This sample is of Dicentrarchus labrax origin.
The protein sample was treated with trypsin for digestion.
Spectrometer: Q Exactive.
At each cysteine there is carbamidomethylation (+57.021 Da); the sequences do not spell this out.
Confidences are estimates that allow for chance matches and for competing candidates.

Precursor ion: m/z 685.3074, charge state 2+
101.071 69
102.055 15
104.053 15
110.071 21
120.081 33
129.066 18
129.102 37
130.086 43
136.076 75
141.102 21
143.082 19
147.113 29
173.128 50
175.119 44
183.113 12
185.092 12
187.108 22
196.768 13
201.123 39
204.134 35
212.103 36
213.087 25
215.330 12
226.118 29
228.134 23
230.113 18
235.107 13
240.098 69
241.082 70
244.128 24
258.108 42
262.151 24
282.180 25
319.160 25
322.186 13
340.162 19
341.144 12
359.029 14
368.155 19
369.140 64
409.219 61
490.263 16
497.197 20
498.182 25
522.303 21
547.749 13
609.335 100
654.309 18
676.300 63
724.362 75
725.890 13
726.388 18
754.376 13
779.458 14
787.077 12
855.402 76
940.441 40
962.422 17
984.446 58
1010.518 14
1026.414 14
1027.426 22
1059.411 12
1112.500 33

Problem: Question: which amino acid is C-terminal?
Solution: R = arginine.

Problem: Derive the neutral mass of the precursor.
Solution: (m/z − 1.00728) × 2 = 1368.600 Da.

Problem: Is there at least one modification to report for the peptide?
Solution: None to report.

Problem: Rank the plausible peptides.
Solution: QEQEMDSLSFR
How sure: firm, 99%

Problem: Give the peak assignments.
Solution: a1+ (101.07); immonium E (102.06); immonium M (104.05); immonium F (120.08); int. SL-CO (173.13); y1+ (175.12); int. SL-H2O (183.11); int. SL (201.12); a2+ (230.11); int. SF (235.11); b2-H2O+ (240.10); b2-NH3+ (241.08); b2+ (258.11); y2+ (322.19); b3-H2O+ (368.16); b3-NH3+ (369.14); y3+ (409.22); b4-H2O+ (497.20); b4-NH3+ (498.18); y4+ (522.30); y9-H2O++ (547.75); y5+ (609.34); precursor-H2O++ (676.30); y6+ (724.36); y7+ (855.40); y8+ (984.45); y9+ (1112.50)

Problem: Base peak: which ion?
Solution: The peak at m/z 609.335 belongs to y5+, i.e. the last 5 residues (SLSFR), charge 1+.

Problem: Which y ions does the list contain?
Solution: y1, y2, y3, y4, y5, y6, y7, y8 and y9.

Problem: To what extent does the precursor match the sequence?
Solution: From the calculated m/z, 685.3063, an error of +1.7 ppm follows.

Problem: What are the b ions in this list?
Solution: b2.